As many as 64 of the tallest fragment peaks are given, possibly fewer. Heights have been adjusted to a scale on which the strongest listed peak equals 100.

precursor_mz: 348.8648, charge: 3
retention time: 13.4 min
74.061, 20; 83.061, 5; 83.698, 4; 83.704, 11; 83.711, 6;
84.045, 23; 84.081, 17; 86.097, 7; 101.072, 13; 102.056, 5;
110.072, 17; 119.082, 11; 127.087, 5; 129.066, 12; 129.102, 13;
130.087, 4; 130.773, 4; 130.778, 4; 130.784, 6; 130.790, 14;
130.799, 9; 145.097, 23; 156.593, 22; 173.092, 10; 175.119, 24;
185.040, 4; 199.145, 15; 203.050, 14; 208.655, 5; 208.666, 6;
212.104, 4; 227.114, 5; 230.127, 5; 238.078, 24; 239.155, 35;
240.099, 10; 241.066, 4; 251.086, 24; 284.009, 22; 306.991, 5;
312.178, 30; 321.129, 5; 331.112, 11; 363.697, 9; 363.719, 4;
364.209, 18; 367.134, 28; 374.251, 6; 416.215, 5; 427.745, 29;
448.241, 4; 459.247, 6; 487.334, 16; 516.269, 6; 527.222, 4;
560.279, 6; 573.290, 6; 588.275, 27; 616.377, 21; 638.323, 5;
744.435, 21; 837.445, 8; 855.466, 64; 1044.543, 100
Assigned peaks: 74.061 y(1)²⁺, 84.045 imm. E-H2O, 84.081 imm. K-NH3, 86.097 imm. L/I, 101.072 imm. Q, 102.056 imm. E, 129.102 y(1)-H2O, 130.087 y(1)-NH3, 145.097 a(2), 173.092 b(2), 363.719 y(6)-H2O²⁺, 364.209 y(6)-NH3²⁺, 374.251 y(3), 427.745 y(7)-H2O²⁺, 487.334 y(4), 616.377 y(5), 744.435 y(6), 855.466 y(7)-NH3
Suggested sequence: ATQQELRAK (98%)
Modifications: none
Elemental formula: C43H77N15O15
Calculated mass: 1043.5724 Da
Explained intensity: 35%
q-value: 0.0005
Source protein: Myosin-11 (MYH11, P35749)
Measured neutral mass: 1043.573 Da
Order taken from the database: A1-T2, R7-A8

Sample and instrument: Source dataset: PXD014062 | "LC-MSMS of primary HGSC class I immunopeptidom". Sample from Homo sapiens. Sample conditions: material: ovarian tumor tissue; clinical group: high-grade serous ovarian carcinoma; extract: MHC class I immunoprecipitated peptides (W6/32). Note that the peptides were measured with no protease digestion. The experiment used Q Exactive HF as its mass spectrometer.